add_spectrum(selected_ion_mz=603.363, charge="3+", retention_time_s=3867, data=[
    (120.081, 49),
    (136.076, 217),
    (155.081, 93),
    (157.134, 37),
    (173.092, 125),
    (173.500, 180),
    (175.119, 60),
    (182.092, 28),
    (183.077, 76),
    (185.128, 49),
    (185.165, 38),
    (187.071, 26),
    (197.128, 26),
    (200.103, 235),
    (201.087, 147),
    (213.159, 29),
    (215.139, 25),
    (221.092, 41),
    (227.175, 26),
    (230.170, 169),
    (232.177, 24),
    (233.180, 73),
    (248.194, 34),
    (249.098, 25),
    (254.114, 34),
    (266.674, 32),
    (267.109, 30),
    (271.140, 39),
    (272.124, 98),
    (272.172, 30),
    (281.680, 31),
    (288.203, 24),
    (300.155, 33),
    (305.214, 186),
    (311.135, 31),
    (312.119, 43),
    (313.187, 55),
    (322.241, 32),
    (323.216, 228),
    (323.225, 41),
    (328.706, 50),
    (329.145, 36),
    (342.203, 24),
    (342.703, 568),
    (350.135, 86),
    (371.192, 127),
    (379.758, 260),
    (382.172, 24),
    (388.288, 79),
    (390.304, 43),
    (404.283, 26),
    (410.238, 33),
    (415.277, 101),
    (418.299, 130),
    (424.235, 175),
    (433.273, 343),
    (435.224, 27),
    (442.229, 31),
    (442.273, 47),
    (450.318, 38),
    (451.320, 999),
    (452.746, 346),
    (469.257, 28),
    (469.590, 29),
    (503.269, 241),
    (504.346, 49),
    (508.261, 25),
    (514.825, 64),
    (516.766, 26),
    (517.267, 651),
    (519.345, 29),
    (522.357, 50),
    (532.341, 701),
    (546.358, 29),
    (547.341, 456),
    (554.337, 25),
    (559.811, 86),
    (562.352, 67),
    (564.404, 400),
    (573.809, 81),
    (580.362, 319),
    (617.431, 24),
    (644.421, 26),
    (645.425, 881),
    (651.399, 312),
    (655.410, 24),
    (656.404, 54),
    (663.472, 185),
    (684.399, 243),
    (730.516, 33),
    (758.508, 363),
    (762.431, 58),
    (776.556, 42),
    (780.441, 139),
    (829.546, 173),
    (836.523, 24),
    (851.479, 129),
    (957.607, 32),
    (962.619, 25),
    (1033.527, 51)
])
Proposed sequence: (tmtpro)-QVLLAQAEAEK(tmtpro) - 0.99
Elemental formula: C68[13C]14H140N16[15N]4O24
Monoisotopic mass: 1807.0700 Da
Matched intensity: 41%
Bond coverage: 10 of 10
Protein match: Flotillin-2 (Flot2, Q9Z2S9)
Position in protein: 308-318
Species: Rattus norvegicus
Measured neutral mass: 1807.067 Da
Fragment ions: internal-AEA-H2O 254.114 | internal-AQA 271.140 | internal-AEA 272.124 | y2-H2O²⁺ 281.680 | whole tag 305.214 | internal-QAE-H2O 311.135 | internal-LAQ 313.187 | internal-QAE 329.145 | b1 433.273 | y1 451.320 | a2 504.346 | b2 532.341 | y2-H2O 562.352 | y2 580.362 | a3 617.431 | b3 645.425 | y3 651.399 | a4 730.516 | b4 758.508 | y4-H2O 762.431 | y4 780.441 | b5 829.546 | y5 851.479 | b6 957.607

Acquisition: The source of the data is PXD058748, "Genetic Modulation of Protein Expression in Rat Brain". In terms of species, the sample is from Rattus norvegicus. Conditions of this sample: material: whole brain. enzyme=trypsin. Recorded with HCD fragmentation (instrument: Orbitrap Fusion).